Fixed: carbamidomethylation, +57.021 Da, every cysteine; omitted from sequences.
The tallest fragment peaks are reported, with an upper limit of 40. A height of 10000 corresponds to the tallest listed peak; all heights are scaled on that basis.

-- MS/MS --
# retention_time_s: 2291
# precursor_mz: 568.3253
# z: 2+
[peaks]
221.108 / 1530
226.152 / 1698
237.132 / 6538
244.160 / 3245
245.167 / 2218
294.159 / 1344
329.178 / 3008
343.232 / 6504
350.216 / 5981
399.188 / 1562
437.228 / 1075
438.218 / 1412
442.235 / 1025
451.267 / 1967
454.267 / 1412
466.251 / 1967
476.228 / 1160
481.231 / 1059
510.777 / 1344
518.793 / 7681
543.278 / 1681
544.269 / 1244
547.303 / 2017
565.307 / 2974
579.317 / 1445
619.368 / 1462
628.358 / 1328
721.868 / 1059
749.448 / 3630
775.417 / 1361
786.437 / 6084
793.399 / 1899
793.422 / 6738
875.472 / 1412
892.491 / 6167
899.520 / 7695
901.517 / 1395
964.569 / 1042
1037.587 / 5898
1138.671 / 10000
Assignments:
y3+	343.232
y7+	786.437
y8+	899.520
y9++	518.793
b2+	237.132
b3+	350.216
b4+	451.267
b5+	565.307
b7+	793.422
b8+	892.491
b5-H2O+	547.303
b7-H2O+	775.417
b8-NH3+	875.472
Likeliest peptide: VHITNIDVPK - secure
Mods: none
Formula: C51H86N14O15
Monoisotopic mass: 1134.6397 Da
Share of listed intensity explained: 52%
Bonds covered: 7 of 9
Measured neutral mass: 1134.636 Da
Residues the ladder does not order: I6-D7, P9-K10

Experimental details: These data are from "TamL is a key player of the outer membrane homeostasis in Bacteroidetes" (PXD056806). The sample comes from Flavobacterium johnsoniae. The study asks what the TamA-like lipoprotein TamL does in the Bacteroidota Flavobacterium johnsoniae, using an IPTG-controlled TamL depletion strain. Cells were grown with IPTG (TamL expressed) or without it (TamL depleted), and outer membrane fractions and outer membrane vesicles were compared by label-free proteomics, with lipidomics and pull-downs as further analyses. Recorded for this sample: medium: CYE medium. Digestion was done with trypsin. These spectra were measured on timsTOF Pro.